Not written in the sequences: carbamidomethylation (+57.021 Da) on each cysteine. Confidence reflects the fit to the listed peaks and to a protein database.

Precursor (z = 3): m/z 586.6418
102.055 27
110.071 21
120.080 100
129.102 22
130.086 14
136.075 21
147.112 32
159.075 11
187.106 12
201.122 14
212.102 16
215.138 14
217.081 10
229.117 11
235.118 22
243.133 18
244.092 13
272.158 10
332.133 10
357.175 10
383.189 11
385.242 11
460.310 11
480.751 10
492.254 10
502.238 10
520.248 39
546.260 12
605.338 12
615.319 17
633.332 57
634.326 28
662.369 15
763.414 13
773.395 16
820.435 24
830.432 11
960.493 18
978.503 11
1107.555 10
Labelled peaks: 147.112 y1 +K, 460.310 y4 +SLI, 662.369 y6 +SD, 763.414 y7 +T, 820.435 y8 +G, 978.503 y10 +GT, 235.118 b2 +HP, 520.248 b5 +DGL, 633.332 b6 +I, 129.102 y1-18, 130.086 y1-17, 960.493 y10-18, 480.751 y10-18^2, 1107.555 y11-18, 332.133 b3-18, 502.238 b5-18, 615.319 b6-18, 492.254 a5, 605.338 a6, 159.075 int. GT, 201.122 int. SL, 383.189 int. PDGL, 110.071 imm(H), 120.080 imm(F)
Assignment: HPDGLIFGTGTSDSLIK - near certain
Mods: none | Calculated mass: 1756.8996 Da | Precursor mass error: +2.3 ppm | Share of listed intensity explained: 68% | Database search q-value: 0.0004 | Measured neutral mass: 1756.904 Da | Cleavage: one end was not made by the enzyme | Order taken from the database: H1-P2, D3-L5, G8-T9, S12-D13, S14-I16

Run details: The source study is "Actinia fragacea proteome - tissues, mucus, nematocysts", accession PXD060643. The specimen is from Actinia fragacea. Digestion of the proteins employed trypsin. Instrument for these spectra: Q Exactive HF.